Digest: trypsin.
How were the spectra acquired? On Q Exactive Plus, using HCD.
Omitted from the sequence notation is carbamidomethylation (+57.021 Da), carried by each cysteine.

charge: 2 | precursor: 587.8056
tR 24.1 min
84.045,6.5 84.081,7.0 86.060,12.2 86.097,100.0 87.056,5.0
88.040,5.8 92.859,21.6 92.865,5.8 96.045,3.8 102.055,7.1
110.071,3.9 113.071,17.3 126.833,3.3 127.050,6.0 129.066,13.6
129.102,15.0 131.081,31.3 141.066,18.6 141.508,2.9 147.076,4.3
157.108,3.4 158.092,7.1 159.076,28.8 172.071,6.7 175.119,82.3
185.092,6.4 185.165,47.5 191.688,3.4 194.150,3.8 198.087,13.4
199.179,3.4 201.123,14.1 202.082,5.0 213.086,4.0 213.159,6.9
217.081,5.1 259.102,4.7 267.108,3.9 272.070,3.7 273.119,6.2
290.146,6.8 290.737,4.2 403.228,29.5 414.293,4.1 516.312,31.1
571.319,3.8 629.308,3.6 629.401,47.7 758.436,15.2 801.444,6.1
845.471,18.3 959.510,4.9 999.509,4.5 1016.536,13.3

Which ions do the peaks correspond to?
175.119: y1 +R, 290.146: y2 +D, 403.228: y3 +L, 516.312: y4 +I, 629.401: y5 +I, 758.436: y6 +E, 845.471: y7 +S, 959.510: y8 +N, 1016.536: y9 +G, 159.076: b2 +GT, 157.108: y1-H2O, 158.092: y1-NH3, 273.119: y2-NH3, 999.509: y9-NH3, 141.066: b2-H2O, 198.087: b3-H2O, 131.081: a2, 172.071: int GN, 202.082: int NS, 217.081: int SE, 259.102: int GNS, 84.045: immonium E-H2O, 86.097: immonium L/I, 87.056: immonium N, 88.040: immonium D, 102.055: immonium E

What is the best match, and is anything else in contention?
GTGNSEIILDR (confidence 99%)

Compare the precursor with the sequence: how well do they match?
The error is -2.0 ppm relative to the theoretical m/z of 587.8068.

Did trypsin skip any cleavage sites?
None were missed.

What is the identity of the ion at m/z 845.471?
Ion y7 is the peak at m/z 845.471: the last 7 residues (SEIILDR), charge 1+.

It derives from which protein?
Transcription termination factor Rho (rho, A0A9W6GQX9, Methylocystis echinoides), residues 340 to 350 (other genes whose proteins hold it: 1).